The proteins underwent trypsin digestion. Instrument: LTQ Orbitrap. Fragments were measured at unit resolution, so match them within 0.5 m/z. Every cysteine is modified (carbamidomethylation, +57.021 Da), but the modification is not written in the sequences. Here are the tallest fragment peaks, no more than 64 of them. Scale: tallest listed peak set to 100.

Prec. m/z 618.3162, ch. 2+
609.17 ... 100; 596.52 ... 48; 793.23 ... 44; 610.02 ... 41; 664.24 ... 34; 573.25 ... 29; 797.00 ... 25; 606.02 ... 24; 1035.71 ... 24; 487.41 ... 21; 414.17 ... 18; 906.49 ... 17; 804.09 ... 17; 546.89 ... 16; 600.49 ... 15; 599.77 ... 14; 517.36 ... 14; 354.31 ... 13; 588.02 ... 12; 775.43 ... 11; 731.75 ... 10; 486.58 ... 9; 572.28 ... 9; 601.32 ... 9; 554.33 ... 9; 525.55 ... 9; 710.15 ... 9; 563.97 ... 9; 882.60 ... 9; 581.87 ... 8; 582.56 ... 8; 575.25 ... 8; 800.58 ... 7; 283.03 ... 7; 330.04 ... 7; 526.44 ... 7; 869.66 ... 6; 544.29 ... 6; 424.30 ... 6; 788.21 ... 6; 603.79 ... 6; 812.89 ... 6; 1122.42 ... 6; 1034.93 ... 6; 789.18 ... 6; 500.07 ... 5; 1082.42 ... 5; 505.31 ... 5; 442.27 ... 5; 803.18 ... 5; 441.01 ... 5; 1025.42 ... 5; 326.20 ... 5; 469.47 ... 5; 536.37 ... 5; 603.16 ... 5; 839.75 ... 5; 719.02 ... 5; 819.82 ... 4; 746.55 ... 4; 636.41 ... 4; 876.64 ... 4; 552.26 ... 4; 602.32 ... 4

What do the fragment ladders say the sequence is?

Converting the precursor at m/z 618.3162 (2+) to neutral mass gives 1234.618 Da.

In the y series, reading runs from the C-terminus and begins at water plus a proton (19.018):
y? 354.31: +335.29 = residues left unassigned
y? 517.36: +163.05 = Y
y? 664.24: +146.88 = F
y? 793.23: +128.99 = E
y? 906.49: +113.26 = L/I
y? 1035.71: +129.22 = E
y? 1122.42: +86.71 = S
MH+ exceeds the last y ion by 113.21, corresponding to L/I

b ions: N-terminus first, starting mass one proton (1.007):
b? 330.04: +329.03 = residues left unassigned
b? 572.28: +242.24 = possibly E + L/I, or K/Q + N (order not shown)
b? 882.60: +310.32 = possibly F + Y, or M(+15.99) + Y (order not shown)
Between the last b ion and the whole peptide (MH+ - H2O): 335.01 = residues left unassigned

Combined: LSELEFY{335.29}. These steps give only the mass of each gap. L is written for L/I.

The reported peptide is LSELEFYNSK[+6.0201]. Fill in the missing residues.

NSK[+6.0201] weighs 335.190, for the gap of 335.29.
Its calculated mass is 1234.618 Da, and the precursor gives 1234.618.

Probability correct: 99%
Fragment matches: 330.04 -> b3; 354.31 -> y3; 517.36 -> y4; 544.29 -> a5; 554.33 -> b5-H2O; 572.28 -> b5; 609.17 -> parent-H2O^2; 664.24 -> y5; 775.43 -> y6-H2O; 793.23 -> y6; 882.60 -> b7; 906.49 -> y7; 1035.71 -> y8; 1122.42 -> y9